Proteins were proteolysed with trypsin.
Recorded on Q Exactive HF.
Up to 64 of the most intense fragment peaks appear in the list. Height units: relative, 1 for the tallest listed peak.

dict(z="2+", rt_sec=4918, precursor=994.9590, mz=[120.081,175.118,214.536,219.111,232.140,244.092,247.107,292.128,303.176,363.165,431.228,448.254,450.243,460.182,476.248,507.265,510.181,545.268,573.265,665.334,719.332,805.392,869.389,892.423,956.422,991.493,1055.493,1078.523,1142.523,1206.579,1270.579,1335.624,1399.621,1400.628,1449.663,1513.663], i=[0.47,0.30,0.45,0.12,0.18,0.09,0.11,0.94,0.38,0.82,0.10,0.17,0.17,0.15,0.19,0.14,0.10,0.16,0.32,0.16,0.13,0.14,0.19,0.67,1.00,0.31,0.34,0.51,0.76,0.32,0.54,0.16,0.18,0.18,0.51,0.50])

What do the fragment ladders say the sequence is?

The precursor sits at m/z 994.9590 with charge 2+, so the neutral mass is 1987.903 Da.

Start at 19.018 (water plus a proton) and follow the y series from the C-terminus:
y1 175.118: +156.100 = R
y2 232.140: +57.022 = G
y3 303.176: +71.036 = A
y4 450.243: +147.067 = F
y5 507.265: +57.022 = G
y7 665.334: +158.069 = a gap, perhaps A + S, or G + T
y9 869.389: +204.055 = a gap, perhaps G + M(+15.99)
y10 956.422: +87.033 = S
y11 1055.493: +99.071 = V
y12 1142.523: +87.030 = S
y13 1270.579: +128.056 = Q
y14 1399.621: +129.042 = E
y15 1513.663: +114.042 = N
Between the last y ion and the whole peptide (MH+): 475.25 = a gap (residues unknown)

Here is the b series, read from the N-terminus and starting from a proton (1.007):
b? 292.128: +291.121 = a gap, perhaps Q + Y
b? 363.165: +71.037 = A
b? 476.248: +113.083 = L/I
b? 719.332: +243.084 = a gap, perhaps D + Q, or E + N, or G + W

Putting the steps together: <291.121>ALNEQSVS<204.055><158.069>GFAGR. This is not a full sequence. Read L as L or I.

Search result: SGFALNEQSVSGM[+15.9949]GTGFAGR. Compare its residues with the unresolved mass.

291.121: SGF, 291.122 by calculation
204.055: GM[+15.9949], 204.057 by calculation
158.069: GT, 158.069 by calculation
The peptide's calculated mass is 1987.906 Da.

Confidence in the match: 99%
Annotated peaks:
175.12 → y1+
232.14 → y2+
303.18 → y3+
450.24 → y4+
507.27 → y5+
665.33 → y7+
869.39 → y9+
956.42 → y10+
1055.49 → y11+
1142.52 → y12+
1270.58 → y13+
1399.62 → y14+
1513.66 → y15+
292.13 → b3+
363.17 → b4+
476.25 → b5+
719.33 → b7+
805.39 → y9-CH4SO+
892.42 → y10-CH4SO+
991.49 → y11-CH4SO+
1078.52 → y12-CH4SO+
1206.58 → y13-CH4SO+
1335.62 → y14-CH4SO+
1449.66 → y15-CH4SO+
573.27 → b6-NH3+
448.25 → a5+
219.11 → internal FA
244.09 → internal NE
120.08 → immonium F
1400.63 → y14+ 13C